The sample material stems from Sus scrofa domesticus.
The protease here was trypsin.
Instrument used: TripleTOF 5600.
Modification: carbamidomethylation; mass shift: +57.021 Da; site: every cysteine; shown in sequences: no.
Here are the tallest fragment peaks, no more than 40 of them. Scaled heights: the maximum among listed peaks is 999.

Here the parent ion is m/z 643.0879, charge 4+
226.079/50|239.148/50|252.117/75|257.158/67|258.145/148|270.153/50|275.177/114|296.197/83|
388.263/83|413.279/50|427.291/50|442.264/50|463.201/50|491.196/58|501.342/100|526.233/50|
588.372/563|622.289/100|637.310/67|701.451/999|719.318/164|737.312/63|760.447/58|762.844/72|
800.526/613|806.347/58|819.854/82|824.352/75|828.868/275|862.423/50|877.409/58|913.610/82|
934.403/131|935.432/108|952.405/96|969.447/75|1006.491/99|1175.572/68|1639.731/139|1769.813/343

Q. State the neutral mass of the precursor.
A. 2568.322 Da. Working: subtract the proton mass 1.00728 from the m/z, then multiply by 4.

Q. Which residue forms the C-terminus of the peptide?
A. Lysine (K)

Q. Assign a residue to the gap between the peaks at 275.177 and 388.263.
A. Measured gap 113.086 versus residue mass 113.084: a match to leucine or isoleucine (L/I).

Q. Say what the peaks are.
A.
ion	m/z
y2	275.177
y3	388.263
y4	501.342
y5	588.372
y6	701.451
y7	800.526
y8	913.610
b5	622.289
b6	737.312
b7	824.352
b8	952.405
b14++	828.868
b15	1769.813
y2-NH3	258.145
b2-H2O	226.079
b4-H2O	491.196
b6-H2O	719.318
b7-H2O	806.347
b8-H2O	934.403
b10-H2O	1175.572
b13-H2O++	762.844
b14-NH3	1639.731
b14-H2O++	819.854
internal IVLS	413.279
internal LSLI	427.291
internal SLIQ	442.264

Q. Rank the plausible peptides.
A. ENQHLDSQKLDM(ox)SNIVLSLIQK, probability 99%

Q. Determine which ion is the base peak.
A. At m/z 701.451 the ion is y6, which denotes the last 6 residues (LSLIQK), charge 1+.

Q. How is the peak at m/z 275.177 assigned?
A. m/z 275.177 is labelled y2, which refers to the last 2 residues (QK), charge 1+.

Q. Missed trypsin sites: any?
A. Yes; the enzyme missed 1, after K9.

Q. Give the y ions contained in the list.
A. y2, y3, y4, y5, y6, y7 and y8.